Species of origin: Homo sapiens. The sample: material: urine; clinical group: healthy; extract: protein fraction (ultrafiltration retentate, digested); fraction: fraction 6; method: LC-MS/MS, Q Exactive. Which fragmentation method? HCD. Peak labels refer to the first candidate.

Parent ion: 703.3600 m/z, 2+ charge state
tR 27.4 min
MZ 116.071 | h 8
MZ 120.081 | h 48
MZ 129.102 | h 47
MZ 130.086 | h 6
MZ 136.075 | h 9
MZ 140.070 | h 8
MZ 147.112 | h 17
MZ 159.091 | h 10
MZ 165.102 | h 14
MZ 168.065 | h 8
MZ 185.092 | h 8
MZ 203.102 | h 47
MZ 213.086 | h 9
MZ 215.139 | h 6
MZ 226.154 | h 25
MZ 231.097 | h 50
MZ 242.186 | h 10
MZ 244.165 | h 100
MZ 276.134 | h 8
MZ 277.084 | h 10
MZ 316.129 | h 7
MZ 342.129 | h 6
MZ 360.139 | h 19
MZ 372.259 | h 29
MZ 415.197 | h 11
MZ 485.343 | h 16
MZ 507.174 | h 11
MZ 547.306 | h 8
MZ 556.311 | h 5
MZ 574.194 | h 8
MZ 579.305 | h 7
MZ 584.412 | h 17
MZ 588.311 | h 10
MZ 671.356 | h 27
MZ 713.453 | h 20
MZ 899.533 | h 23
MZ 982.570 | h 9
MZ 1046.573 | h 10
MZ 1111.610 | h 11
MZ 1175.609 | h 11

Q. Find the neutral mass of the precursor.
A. 1404.705 Da, i.e. (m/z − 1.00728) × 2.

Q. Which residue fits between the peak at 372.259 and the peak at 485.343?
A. The step is 113.084; leucine or isoleucine (L/I) has residue mass 113.084 and matches it.

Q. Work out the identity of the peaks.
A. 129.102 y1-H2O; 130.086 y1-NH3; 147.112 y1; 159.091 imm(W); 203.102 a2; 213.086 b2-H2O; 226.154 y2-H2O; 231.097 b2; 242.186 int LK; 244.165 y2; 277.084 int EM(+15.99); 316.129 int WE; 342.129 b3-H2O; 360.139 b3; 372.259 y3; 415.197 int WEV; 485.343 y4; 507.174 b4; 556.311 y9-CH4SO++; 579.305 y9-H2O++; 584.412 y5; 588.311 y9++; 671.356 p-CH4SO++; 713.453 y6; 899.533 y7; 982.570 y8-CH4SO; 1046.573 y8; 1111.610 y9-CH4SO; 1175.609 y9

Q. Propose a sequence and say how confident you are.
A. TEEM(+15.99)WEVLKPK (prob. 0.90)